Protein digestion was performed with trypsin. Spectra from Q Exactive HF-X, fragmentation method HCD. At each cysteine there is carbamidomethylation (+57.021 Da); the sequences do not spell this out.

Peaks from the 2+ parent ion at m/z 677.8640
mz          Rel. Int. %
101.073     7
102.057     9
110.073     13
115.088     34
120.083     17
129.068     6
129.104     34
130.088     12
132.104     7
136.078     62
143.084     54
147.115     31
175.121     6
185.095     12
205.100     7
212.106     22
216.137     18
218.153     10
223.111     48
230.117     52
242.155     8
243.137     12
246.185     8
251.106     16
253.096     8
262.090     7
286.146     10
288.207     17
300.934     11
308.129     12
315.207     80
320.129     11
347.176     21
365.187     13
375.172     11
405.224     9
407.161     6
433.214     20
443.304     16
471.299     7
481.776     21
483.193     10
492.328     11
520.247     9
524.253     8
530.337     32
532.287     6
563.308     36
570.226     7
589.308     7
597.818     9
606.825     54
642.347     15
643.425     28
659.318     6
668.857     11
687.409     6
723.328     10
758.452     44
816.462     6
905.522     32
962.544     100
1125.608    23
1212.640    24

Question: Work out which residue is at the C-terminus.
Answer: That is lysine (K).

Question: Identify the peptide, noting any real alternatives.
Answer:
#1 AASYGFDISKPAK	0.99

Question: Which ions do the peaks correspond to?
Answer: 147.115 y1; 218.153 y2; 315.207 y3; 443.304 y4; 530.337 y5; 643.425 y6; 758.452 y7; 905.522 y8; 962.544 y9; 481.776 y9^2+; 1125.608 y10; 563.308 y10^2+; 1212.640 y11; 606.825 y11^2+; 642.347 y12^2+; 143.084 b2; 230.117 b3; 129.104 y1-18; 130.088 y1-17; 597.818 y11-18^2+; 212.106 b3-18; 375.172 b4-18; 115.088 a2; 668.857 prec-18^2+; 205.100 internal-GF; 216.137 internal-SK; 223.111 internal-SY-28; 251.106 internal-SY; 308.129 internal-SYG; 320.129 internal-GFD; 433.214 internal-GFDI; 483.193 internal-YGFD; 120.083 Imm-F; 136.078 Imm-Y